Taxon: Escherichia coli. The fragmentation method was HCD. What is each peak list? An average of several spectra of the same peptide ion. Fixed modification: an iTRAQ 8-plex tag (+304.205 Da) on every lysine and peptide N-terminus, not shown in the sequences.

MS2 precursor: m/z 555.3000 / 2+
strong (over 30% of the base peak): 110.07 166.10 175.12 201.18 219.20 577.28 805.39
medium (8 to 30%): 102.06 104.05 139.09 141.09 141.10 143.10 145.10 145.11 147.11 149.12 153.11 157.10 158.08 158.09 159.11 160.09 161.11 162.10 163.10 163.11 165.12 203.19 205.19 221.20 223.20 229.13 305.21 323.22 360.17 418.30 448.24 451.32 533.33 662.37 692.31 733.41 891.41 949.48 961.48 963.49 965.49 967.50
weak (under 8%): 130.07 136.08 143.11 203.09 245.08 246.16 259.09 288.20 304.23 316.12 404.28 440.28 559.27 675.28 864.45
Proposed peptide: LDEAMAR
Posterior probability: 99%
Modifications: only the fixed ones
Chemical formula: C39[13C]7H80N13[15N]O15S
Matched intensity: 37%
Bond coverage: 6 of 6
Taxon: Escherichia coli
Order taken from the database: none
Fragment ions: y1 = 175.12 | y2 = 246.16 | y4 = 448.24 | y5 = 577.28 | y6 = 692.31 | b1 = 418.30 | b2 = 533.33 | b3 = 662.37 | b4 = 733.41 | b5 = 864.45 | y1-NH3 = 158.09 | y2-NH3 = 229.13 | y3-NH3 = 360.17 | y5-H2O = 559.27 | y6-NH3 = 675.28 | int DEA = 316.12 | imm(E) = 102.06 | imm(M) = 104.05 | cleaved tag = 305.21